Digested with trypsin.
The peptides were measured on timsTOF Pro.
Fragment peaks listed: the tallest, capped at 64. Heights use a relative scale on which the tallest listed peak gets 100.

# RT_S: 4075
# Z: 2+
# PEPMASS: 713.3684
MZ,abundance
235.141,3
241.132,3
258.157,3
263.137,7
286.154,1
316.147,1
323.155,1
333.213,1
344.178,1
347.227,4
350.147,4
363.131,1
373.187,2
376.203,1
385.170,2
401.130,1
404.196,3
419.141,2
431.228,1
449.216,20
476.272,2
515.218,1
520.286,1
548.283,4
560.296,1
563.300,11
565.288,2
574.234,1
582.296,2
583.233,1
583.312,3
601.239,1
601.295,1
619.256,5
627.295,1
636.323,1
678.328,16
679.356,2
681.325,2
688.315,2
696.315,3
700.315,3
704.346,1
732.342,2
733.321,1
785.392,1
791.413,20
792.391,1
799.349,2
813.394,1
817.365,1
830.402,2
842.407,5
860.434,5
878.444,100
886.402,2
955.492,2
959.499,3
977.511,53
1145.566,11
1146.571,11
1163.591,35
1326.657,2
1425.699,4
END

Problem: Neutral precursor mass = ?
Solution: 1424.722 Da, obtained as 2 × (m/z − 1.00728).

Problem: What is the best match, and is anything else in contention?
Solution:
#1 VYWVSLDSESIK (confidence 0.99)

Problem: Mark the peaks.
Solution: 878.444 y8; 977.511 y9; 1163.591 y10; 791.413 y7; 449.216 b3; 678.328 y6; 1146.571 y10-NH3; 1145.566 y10-H2O; 563.300 y5; 263.137 b2; 860.434 y8-H2O; 350.147 internal YW; 548.283 b4; 347.227 y3; 235.141 a2; 258.157 internal WV-CO; 959.499 y9-H2O; 582.296 y10^2; 1326.657 y11; 373.187 internal WVS; 476.272 y4; 419.141 internal DSES; 316.147 internal SLD; 520.286 a4; 286.154 internal WV

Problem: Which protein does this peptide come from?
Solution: EGF-like domain-containing protein (A0A8C7LTB3, Oncorhynchus mykiss), residues 625 to 636 (not unique: other genes encoding it, 3).